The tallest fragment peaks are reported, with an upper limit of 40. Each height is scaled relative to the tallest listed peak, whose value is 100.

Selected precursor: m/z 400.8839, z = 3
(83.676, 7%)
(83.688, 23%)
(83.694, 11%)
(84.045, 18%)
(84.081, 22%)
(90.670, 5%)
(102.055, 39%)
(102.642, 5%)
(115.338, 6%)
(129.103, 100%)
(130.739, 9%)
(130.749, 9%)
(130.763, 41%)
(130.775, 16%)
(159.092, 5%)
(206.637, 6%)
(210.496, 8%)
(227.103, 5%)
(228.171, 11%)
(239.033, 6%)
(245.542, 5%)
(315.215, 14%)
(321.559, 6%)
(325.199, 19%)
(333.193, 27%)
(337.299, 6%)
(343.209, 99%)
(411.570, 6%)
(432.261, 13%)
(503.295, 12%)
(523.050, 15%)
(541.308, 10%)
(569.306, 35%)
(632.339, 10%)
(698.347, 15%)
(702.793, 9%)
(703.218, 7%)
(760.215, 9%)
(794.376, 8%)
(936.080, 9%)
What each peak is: y_2 +KW 333.193, y_3 +V 432.261, y_4 +A 503.295, y_5 +E 632.339, b_3 +RVS 343.209, b_5 +PE 569.306, b_6 +E 698.347, b_3-H2O 325.199, a_3 315.215, a_5 541.308, imm E-H2O 84.045, imm K-NH3 84.081, imm E 102.055, imm W 159.092
Shortlist:
#1 RVSPEEAVKW (confidence 99%)
Calculated monoisotopic mass: 1199.6299 Da
Error: -0.0 ppm
Intensity explained: 49%
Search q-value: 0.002

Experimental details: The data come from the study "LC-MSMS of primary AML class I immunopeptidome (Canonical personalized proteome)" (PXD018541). Sample origin: Homo sapiens. Conditions of this sample: material: leukemic blasts; clinical group: acute myeloid leukemia; extract: MHC class I peptides. Proteolytic digestion was not part of the sample preparation. Recorded on Q Exactive HF.